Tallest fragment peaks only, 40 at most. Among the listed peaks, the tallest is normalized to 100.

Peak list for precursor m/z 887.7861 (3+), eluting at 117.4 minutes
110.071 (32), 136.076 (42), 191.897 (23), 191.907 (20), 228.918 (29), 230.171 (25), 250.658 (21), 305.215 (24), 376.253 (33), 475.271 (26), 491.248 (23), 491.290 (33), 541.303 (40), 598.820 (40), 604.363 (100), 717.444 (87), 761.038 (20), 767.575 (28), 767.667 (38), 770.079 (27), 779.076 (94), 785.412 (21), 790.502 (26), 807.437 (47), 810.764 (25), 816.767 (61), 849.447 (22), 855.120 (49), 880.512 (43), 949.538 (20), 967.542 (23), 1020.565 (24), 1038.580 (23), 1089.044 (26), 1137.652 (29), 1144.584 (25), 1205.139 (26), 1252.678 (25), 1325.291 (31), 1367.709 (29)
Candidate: [TMTpro]-ALDIYSAVDDAS[Phospho]HEK[TMTpro]ELP
P(correct): 0.99
PTMs: a TMTpro tag on the N-terminus, phosphorylation on S12 and a TMTpro tag on K15; Precursor mass error: +5.0 ppm; Bond coverage: 10 of 17; Protein match: Cocaine- and amphetamine-regulated transcript protein (Cartpt, P56388); Position in protein: 37-54; Organism: Mus musculus; Observed mass: 2660.336 Da; Termini: one end was not made by the enzyme; Residues the ladder does not order: L2-D3, A11-E14, K15-P18
What each peak is:
110.071 32 immonium H
136.076 42 immonium Y
191.897 23 ?
191.907 20 ?
228.918 29 ?
230.171 25 ?
250.658 21 ?
305.215 24 whole tag
376.253 33 b1
475.271 26 ?
491.248 23 ?
491.290 33 ?
541.303 40 ?
598.820 40 ?
604.363 100 b3
717.444 87 b4
761.038 20 ?
767.575 28 ?
767.667 38 ?
770.079 27 ?
779.076 94 ?
785.412 21 ?
790.502 26 y4
807.437 47 ?
810.764 25 ?
816.767 61 ?
849.447 22 ?
855.120 49 precursor-H3PO4+++
880.512 43 b5
949.538 20 b6-H2O
967.542 23 b6
1020.565 24 b7-H2O
1038.580 23 b7
1089.044 26 ?
1137.652 29 b8
1144.584 25 ?
1205.139 26 ?
1252.678 25 b9
1325.291 31 ?
1367.709 29 b10

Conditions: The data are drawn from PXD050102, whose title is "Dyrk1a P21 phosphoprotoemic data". The sample was sourced from Mus musculus. Recorded for this sample: material: whole brain; time: postnatal day 21; extract: phosphopeptide immunoaffinity enrichment. Proteolytic enzyme: trypsin. How were the spectra acquired? On Orbitrap Fusion, using HCD.